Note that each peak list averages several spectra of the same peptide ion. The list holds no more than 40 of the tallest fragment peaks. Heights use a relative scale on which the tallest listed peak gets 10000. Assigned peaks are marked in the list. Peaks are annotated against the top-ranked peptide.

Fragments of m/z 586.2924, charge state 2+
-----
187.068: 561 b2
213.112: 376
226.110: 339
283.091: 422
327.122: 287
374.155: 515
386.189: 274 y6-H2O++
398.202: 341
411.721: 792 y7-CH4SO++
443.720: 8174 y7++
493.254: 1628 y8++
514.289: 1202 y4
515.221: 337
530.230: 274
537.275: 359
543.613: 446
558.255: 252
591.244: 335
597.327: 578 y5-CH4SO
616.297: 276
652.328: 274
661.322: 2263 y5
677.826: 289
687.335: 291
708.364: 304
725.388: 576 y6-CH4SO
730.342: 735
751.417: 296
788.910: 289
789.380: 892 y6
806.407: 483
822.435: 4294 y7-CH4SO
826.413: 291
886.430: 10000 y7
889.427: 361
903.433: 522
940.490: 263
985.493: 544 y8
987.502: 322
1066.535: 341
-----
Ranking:
#1 DAVPQM[Oxidation]PLER (confident, 99%)
Elemental formula: C49H82N14O17S; Backbone bonds with an ion: 5 of 9; From protein: Large ribosomal subunit protein uL14c (rpl14, P08529); Residues the ladder does not order: D1-A2, P7-R10

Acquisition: The sample was obtained from Zea mays. Ions fragmented via CID.